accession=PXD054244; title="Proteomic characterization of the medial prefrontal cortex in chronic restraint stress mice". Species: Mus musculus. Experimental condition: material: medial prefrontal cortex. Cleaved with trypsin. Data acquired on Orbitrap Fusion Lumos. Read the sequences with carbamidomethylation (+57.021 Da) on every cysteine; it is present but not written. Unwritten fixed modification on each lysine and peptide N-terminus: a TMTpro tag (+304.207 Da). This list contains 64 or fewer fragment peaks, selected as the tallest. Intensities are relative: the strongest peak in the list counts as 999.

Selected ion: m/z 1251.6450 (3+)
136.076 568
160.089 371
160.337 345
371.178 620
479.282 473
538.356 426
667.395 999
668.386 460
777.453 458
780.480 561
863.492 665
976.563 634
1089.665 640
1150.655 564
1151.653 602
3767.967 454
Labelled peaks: 538.36 is y2 +SK; 667.40 is y3 +E; 780.48 is y4 +I; 1150.66 is y7 +PCI; 479.28 is b2 +SS; 863.49 is b6; 976.56 is b7 +I; 1089.67 is b8 +L; 371.18 is int. PCI; 136.08 is imm. Y; 1151.65 is y7 isotope
First choice: SSPSLSILAGGQCNESVGYYVEPCIIESK
Assignment confidence: 0.90
PTMs: only the fixed ones
Formula: C151[13C]14H264N36[15N]4O54S2
Monoisotopic mass: 3751.8934 Da
Mass error: +5.3 ppm
Matched intensity: 76%
Backbone bonds with an ion: 8 of 28
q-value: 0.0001
Protein: Delta-1-pyrroline-5-carboxylate dehydrogenase, mitochondrial (Aldh4a1, Q8CHT0)
Residues: 408-436
Species: Mus musculus
Precursor neutral mass: 3751.913 Da
Order taken from the database: S1-S2, P3-S6, A9-E22, P23-I25, S28-K29